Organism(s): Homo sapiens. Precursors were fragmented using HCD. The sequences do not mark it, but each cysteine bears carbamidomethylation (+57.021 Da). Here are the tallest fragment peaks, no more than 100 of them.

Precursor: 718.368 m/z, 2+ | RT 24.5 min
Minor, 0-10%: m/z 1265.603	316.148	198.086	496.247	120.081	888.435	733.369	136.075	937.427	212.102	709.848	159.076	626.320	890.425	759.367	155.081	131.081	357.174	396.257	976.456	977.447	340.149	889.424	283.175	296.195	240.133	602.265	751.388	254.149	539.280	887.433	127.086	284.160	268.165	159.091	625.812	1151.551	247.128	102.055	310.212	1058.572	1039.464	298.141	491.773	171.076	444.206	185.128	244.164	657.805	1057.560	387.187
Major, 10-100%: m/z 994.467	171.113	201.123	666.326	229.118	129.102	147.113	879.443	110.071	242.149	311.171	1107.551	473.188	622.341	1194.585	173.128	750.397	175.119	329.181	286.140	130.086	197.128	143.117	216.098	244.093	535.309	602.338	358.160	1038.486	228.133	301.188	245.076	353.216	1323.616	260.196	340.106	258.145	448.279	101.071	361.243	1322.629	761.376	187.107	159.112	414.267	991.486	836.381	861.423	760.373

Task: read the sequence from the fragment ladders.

The precursor m/z of 718.368 at charge 2+ translates to a neutral mass of 1434.721 Da.

The y series goes from the C-terminus, and its starting value is water plus a proton (19.018):
y1 147.113: +128.095 = K
y2 260.196: +113.083 = L/I
y3 361.243: +101.047 = T
y4 448.279: +87.036 = S
y5 535.309: +87.030 = S
y6 622.341: +87.032 = S
y7 750.397: +128.056 = Q
y8 879.443: +129.046 = E
y9 994.467: +115.024 = D
y10 1107.551: +113.084 = L/I
y11 1194.585: +87.034 = S
y? 1322.629: +128.044 = a gap (could be Q, or A + G, in either order)
Difference between MH+ and the last y ion: 113.10 = L/I

b ladder (N-terminus first), start = proton (1.007):
b2 171.113: +170.106 = a gap (could be A + V, or G + L/I, in either order)
b3 242.149: +71.036 = A
b4 329.181: +87.032 = S

b 171.113 plus y 1322.629 differs from the neutral mass plus two protons by 57.01 = G

The sequence assigned to this spectrum is LGASLDEQSSSTLK, and its computed mass is 1434.720 Da. Telling L from I takes more than these masses.

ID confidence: very high
Peak identities:
147.113  y1+
260.196  y2+
361.243  y3+
448.279  y4+
535.309  y5+
622.341  y6+
750.397  y7+
879.443  y8+
994.467  y9+
1107.551  y10+
1194.585  y11+
1322.629  y13+
171.113  b2+
242.149  b3+
329.181  b4+
129.102  y1-H2O+
130.086  y1-NH3+
733.369  y7-NH3+
861.423  y8-H2O+
976.456  y9-H2O+
977.447  y9-NH3+
311.171  b4-H2O+
539.280  b6-H2O+
143.117  a2+
301.188  a4+
709.848  prec-NH3++
131.081  int(AS-CO)
159.076  int(AS)
173.128  int(SL-CO)
198.086  int(QS-H2O)
201.123  int(SL)
216.098  int(QS)
229.118  int(LD)
245.076  int(DE)
298.141  int(SLD-H2O)
316.148  int(SLD)
340.149  int(LDE-H2O)
358.160  int(LDE)
387.187  int(ASLD)
101.071  immonium Q
102.055  immonium E